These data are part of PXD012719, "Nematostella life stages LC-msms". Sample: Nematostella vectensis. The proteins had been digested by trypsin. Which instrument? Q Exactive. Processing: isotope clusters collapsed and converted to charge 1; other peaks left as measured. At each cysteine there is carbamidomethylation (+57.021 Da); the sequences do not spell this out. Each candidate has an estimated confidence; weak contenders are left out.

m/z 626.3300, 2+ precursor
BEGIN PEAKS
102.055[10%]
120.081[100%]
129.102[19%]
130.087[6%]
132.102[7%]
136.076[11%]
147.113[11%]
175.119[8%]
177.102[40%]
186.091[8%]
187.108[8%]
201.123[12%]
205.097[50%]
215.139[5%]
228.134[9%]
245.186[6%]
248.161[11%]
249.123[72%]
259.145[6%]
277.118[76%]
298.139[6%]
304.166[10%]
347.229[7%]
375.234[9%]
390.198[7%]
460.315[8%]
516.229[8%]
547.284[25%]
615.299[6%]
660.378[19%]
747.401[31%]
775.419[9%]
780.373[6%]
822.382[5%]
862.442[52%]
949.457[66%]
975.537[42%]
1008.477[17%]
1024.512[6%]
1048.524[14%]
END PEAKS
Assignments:
- y1 +K, 147.113
- y2 +T, 248.161
- y3 +V, 347.229
- y4 +L, 460.315
- y7 +DAE, 775.419
- y9 +LS, 975.537
- b2 +FE, 277.118
- b3 +L, 390.198
- y1-H2O, 129.102
- y1-NH3, 130.087
- a2, 249.123
- internal LS, 201.123
- E immonium, 102.055
- F immonium, 120.081
Possible identities:
- FELSDAELVTK - very high, 99%
Mods: none
Calculated mass: 1250.6394 Da
Precursor error: +4.8 ppm
Intensity explained: 47%
Bond coverage: 7 of 10
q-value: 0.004
Protein: N-acetylgalactosamine kinase (NEMVEDRAFT_v1g197607, A7RIH5)
Organism: Nematostella vectensis
Measured neutral mass: 1250.645 Da
Order not fixed by the main ion series: F1-E2, D5-E7